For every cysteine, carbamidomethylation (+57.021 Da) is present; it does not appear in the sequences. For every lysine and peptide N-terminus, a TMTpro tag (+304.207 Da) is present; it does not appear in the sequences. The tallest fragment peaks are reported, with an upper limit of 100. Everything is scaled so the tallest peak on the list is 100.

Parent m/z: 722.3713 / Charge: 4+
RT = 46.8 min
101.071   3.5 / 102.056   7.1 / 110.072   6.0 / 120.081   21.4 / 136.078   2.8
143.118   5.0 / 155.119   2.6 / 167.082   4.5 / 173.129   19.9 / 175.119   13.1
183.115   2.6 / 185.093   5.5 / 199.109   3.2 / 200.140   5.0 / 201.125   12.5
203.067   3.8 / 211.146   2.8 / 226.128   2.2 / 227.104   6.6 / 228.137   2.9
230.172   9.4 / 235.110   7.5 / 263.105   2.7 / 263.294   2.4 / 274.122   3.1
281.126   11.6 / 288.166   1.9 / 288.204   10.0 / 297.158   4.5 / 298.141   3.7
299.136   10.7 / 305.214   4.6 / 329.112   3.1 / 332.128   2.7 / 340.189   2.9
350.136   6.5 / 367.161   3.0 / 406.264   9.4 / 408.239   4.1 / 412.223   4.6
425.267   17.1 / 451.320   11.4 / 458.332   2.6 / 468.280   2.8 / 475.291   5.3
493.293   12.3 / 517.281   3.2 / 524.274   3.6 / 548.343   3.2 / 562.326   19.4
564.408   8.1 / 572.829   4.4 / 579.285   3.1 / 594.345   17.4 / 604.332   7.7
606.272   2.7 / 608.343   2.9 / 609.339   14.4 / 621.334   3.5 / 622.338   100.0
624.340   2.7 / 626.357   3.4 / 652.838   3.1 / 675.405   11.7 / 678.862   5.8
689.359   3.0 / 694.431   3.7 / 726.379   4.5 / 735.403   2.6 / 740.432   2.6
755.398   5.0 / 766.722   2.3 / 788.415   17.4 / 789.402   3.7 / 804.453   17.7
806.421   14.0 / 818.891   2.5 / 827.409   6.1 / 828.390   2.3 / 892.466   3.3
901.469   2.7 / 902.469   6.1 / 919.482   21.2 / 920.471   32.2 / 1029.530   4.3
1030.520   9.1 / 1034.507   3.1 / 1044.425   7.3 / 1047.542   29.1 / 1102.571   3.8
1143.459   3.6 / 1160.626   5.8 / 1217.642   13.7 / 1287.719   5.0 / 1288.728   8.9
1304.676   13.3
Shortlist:
* TSEPSNLSISDFSGIQDELHHLR: 99%
Molecular formula: C118[13C]7H197N33[15N]2O43 | Backbone bonds with an ion: 18 of 22 | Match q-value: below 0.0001 | From protein: Coiled-coil domain-containing protein 136 (Ccdc136, Q3TVA9) | Protein's organism: Mus musculus | Order not shown by the fragments: P4-S5, L7-I9, S10-D11
Peak assignments: 101.071 (imm Q), 102.056 (imm E), 110.072 (imm H), 120.081 (imm F), 167.082 (PS-H2O internal), 173.129 (LS-CO internal), 175.119 (y1), 183.115 (LS-H2O internal), 185.093 (PS internal), 199.109 (EP-CO internal), 200.140 (NL-CO internal), 201.125 (LS internal), 203.067 (SD internal), 227.104 (EP internal), 228.137 (NL internal), 235.110 (FS internal), 263.105 (DF internal), 281.126 (PSN-H2O internal), 288.204 (y2), 299.136 (PSN internal), 305.214 (tag ion), 332.128 (SDF-H2O internal), 350.136 (SDF internal), 406.264 (b1), 408.239 (y3-NH3), 412.223 (PSNL internal), 425.267 (y3), 475.291 (b2-H2O), 493.293 (b2), 524.274 (y8 2+), 562.326 (y4), 594.345 (a3), 604.332 (b3-H2O), 622.338 (b3), 652.838 (y11 2+), 675.405 (y5), 726.379 (y12 2+), 788.415 (b5-H2O), 804.453 (y6), 806.421 (b5), 818.891 (y14-NH3 2+), 827.409 (y14 2+), 901.469 (y7-H2O), 902.469 (b6-H2O), 919.482 (y7), 920.471 (b6), 1029.530 (y8-H2O), 1030.520 (y8-NH3), 1047.542 (y8), 1102.571 (b8-H2O), 1160.626 (y9), 1217.642 (y10), 1304.676 (y11)

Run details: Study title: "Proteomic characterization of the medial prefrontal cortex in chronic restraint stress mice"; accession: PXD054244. This one is from Mus musculus. The sample: material: medial prefrontal cortex. Enzyme used for proteolysis: trypsin. The peptides were measured on Orbitrap Fusion Lumos.